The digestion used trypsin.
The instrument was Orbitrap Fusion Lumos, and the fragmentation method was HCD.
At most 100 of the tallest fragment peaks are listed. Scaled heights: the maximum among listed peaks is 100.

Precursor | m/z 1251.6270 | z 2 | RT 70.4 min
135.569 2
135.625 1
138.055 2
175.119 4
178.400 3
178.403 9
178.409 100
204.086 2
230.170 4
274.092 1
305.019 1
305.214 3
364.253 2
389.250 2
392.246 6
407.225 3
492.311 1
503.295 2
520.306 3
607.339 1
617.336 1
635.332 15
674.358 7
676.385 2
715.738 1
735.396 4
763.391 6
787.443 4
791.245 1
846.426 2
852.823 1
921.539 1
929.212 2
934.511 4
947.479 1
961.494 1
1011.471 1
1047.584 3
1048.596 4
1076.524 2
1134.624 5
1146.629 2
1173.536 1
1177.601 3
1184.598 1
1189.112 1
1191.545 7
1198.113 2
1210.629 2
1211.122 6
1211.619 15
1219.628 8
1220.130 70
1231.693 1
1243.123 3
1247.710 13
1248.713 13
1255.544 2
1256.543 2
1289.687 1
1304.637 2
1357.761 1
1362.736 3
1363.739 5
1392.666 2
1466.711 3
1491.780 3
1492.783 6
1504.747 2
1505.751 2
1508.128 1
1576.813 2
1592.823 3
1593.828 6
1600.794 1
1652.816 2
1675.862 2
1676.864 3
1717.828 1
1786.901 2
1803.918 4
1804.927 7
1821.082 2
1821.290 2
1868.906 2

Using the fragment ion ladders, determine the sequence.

From precursor m/z 1251.6270 and charge 2+, the neutral mass comes to 2501.239 Da.

Take water plus a proton (19.018) as the start and read the y series from the C-terminus:
y1 175.119: +156.101 = R
y3 389.250: +214.131 = a gap consistent with L/I + T
y4 503.295: +114.045 = N
y5 617.336: +114.041 = N
y6 674.358: +57.022 = G
y7 787.443: +113.085 = L/I
y8 934.511: +147.068 = F
y10 1134.624: +200.113 = a gap consistent with L/I + S, or T + V
y11 1247.710: +113.086 = L/I
y12 1362.736: +115.026 = D
y13 1491.780: +129.044 = E
y14 1592.823: +101.043 = T
Between the last y ion and the whole peptide (MH+): 909.42 = a gap, not read here

Reading the b ions from the N-terminus, with a proton (1.007) as the start:
b1 392.246: +391.239 = S with the terminal +304.21
b2 520.306: +128.060 = Q
b3 635.332: +115.026 = D
b4 763.391: +128.059 = Q
b6 1011.471: +248.080 = a gap consistent with M(+15.99) + T
b8 1255.544: +244.073 = a gap consistent with D + E, or M(+15.99) + P

Between the cleavages of b 763.391 and y 1592.823, by the precursor mass: 147.04 = M(+15.99)

From these steps alone: [+304.2071]-SQDQM[+15.9949]TEDL(200.113 Da)FLGNN(214.131 Da)R. L stands for leucine or isoleucine, which have the same mass.

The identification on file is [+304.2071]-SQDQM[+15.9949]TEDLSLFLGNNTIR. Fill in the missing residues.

Gap 200.113 -> SL (200.116)
Gap 214.131 -> TI (214.132)
Its calculated mass is 2501.239 Da, and the precursor gives 2501.239.

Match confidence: 0.99
Marked peaks:
y1 175.119
whole tag 305.214
a1 364.253
y3 389.250
b1 392.246
a2 492.311
y4 503.295
b2 520.306
a3 607.339
y5 617.336
b3 635.332
y6 674.358
a4 735.396
b4 763.391
y7 787.443
b5-CH4SO 846.426
y8 934.511
b6-CH4SO 947.479
b6 1011.471
b7-CH4SO 1076.524
y10 1134.624
b8-CH4SO 1191.545
precursor-CH4SO^2 1219.628
precursor-NH3^2 1243.123
y11 1247.710
y11 M+1 1248.713
b8 1255.544
b8 M+1 1256.543
b9-CH4SO 1304.637
y12 1362.736
y13 1491.780
b11-CH4SO 1504.747
b11-CH4SO M+1 1505.751
y14 1592.823
y15-CH4SO 1675.862
y15-CH4SO M+1 1676.864
y16-CH4SO 1803.918
y16-CH4SO M+1 1804.927
b14-NH3 1868.906